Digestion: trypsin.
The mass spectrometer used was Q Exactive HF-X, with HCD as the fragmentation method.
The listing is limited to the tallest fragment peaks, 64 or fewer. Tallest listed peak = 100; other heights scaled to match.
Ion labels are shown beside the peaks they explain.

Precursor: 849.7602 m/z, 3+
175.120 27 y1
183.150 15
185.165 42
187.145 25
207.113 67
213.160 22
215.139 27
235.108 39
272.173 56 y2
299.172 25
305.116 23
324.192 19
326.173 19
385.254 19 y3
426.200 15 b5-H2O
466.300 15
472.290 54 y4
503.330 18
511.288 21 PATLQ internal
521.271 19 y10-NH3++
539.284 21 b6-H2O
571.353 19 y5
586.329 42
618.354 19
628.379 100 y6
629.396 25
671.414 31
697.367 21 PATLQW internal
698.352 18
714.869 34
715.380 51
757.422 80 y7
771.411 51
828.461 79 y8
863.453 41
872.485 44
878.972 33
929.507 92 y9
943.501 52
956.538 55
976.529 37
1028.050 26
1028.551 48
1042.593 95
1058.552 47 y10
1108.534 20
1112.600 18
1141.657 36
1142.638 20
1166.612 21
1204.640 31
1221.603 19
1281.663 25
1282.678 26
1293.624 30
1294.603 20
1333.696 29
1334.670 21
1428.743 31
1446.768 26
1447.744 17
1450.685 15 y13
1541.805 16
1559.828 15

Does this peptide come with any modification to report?
No, none.

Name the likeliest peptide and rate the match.
  SSPATLQWLLDNYETAEGVSLPR [0.99]

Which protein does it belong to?
Isoform 2 of DNA-binding protein RFX2 (Rfx2, P48379-2), residues 165 to 187.